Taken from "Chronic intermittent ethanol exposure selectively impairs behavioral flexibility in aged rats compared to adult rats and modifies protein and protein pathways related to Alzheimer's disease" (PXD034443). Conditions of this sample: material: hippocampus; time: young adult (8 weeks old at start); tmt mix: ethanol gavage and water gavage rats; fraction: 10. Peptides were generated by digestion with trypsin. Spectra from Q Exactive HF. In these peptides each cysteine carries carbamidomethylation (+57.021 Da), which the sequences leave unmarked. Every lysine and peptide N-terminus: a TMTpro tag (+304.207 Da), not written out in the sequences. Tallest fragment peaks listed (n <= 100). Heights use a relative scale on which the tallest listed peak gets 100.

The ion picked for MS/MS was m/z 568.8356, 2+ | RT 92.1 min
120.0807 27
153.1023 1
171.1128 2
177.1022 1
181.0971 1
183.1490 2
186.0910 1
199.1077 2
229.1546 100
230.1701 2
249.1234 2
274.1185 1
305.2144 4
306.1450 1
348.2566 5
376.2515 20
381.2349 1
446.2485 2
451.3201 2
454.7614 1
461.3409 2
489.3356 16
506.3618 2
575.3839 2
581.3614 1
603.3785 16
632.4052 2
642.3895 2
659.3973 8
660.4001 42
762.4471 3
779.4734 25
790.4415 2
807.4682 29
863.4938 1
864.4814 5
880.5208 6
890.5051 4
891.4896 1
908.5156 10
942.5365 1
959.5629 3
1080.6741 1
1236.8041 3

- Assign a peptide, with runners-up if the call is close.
  ALNGFTPL
How sure: 0.99
Could also be: -

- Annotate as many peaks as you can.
  F immonium 120.08
int TP-CO 171.11
int TP-H2O 181.10
int TP 199.11
y2 229.15
int FT 249.12
cleaved tag 305.21
int GFT 306.15
a1 348.26
b1 376.25
a2 461.34
b2 489.34
a3 575.38
b3 603.38
a4 632.41
b4-H2O 642.39
b4 660.40
a5 779.47
b5-NH3 790.44
b5 807.47
a6 880.52
b6-H2O 890.51
b6-NH3 891.49
b6 908.52